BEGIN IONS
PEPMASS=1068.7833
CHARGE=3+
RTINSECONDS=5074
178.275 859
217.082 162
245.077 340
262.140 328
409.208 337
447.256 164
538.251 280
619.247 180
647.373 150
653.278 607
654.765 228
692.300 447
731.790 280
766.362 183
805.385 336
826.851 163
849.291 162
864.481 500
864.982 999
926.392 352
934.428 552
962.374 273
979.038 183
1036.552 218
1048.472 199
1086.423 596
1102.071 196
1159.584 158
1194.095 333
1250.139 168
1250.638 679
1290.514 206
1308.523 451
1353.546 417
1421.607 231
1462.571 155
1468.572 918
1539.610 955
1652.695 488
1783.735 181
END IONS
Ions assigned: 1539.61 -> y13, 1468.57 -> y12, 653.28 -> y5, 1086.42 -> y8, 1652.70 -> y14, 1308.52 -> b13, 1353.55 -> y11, 926.39 -> y7, 245.08 -> b2, 409.21 -> y3, 262.14 -> y2, 538.25 -> y4, 962.37 -> b9-18, 1421.61 -> b14, 1290.51 -> b13-18, 766.36 -> y6, 1783.74 -> y15, 826.85 -> y14^2, 217.08 -> a2, 849.29 -> b8-18
Match: DEEGGDYTIEAGALMLADN(-nh3)GIC(cam)C(cam)IDEFDK (70%); alternatively another sequence or form (30%)

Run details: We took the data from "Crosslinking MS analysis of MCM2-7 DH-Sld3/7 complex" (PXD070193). Sample origin: Saccharomyces cerevisiae. Recorded for this sample: run type: fraction series; material: purified MCM2-7 double hexamer-Sld3/Sld7 protein complex; treatment: BS3 crosslinking; dose: 5 mM BS3; extract: tryptic peptides, size exclusion enriched crosslinked peptides; fraction: SEC fraction 6. The peptides come from proteins digested with trypsin. Note that the instrument was Orbitrap Fusion Lumos.